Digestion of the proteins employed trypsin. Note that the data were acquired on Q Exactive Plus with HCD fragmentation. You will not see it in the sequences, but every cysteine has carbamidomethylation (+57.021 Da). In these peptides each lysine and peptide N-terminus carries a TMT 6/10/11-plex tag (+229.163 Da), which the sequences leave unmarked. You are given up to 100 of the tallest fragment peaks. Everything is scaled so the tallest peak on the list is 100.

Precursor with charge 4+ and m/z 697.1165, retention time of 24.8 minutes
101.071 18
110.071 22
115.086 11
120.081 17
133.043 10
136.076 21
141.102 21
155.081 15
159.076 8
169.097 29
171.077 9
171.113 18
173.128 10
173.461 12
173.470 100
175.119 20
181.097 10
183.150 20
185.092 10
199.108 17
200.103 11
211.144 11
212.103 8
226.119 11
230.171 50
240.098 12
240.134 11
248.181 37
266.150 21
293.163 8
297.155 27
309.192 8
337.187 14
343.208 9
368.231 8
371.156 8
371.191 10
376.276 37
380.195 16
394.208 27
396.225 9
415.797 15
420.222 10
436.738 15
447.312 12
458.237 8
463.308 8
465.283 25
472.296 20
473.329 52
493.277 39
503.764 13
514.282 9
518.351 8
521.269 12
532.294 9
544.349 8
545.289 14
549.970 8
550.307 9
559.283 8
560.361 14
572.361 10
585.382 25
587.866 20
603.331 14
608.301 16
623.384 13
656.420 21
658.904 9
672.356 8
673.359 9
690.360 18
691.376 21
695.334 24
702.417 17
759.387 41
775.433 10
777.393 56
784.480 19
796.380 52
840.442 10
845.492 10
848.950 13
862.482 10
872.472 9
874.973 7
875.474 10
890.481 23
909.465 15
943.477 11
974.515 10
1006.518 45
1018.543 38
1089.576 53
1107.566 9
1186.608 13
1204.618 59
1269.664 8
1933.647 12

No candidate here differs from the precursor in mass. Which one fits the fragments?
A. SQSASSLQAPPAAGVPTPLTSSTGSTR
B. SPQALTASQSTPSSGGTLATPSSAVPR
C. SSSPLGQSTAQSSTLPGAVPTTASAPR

SQSASSLQAPPAAGVPTPLTSSTGSTR, labeled A. Totals of matched b and y ions: 19 for A, 3 for B and 3 for C.

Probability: 0.99
Fragment annotation:
175.119  y1
420.222  y4
521.269  y5
608.301  y6
695.334  y7
796.380  y8
909.465  y9
1006.518  y10
503.764  y10²⁺
1107.566  y11
1204.618  y12
848.950  y18²⁺
532.294  b3
603.331  b4
690.360  b5
777.393  b6
890.481  b7
1018.543  b8
1089.576  b9
840.442  y18-NH3²⁺
514.282  b3-H2O
672.356  b5-H2O
759.387  b6-H2O
872.472  b7-H2O
862.482  a7
200.103  int. AAG
240.134  int. PAA
266.150  int. APP
297.155  int. QAP
337.187  int. APPA
394.208  int. QAPP
396.225  int. PAAGV
493.277  int. PPAAGV
101.071  immonium Q
230.171  whole tag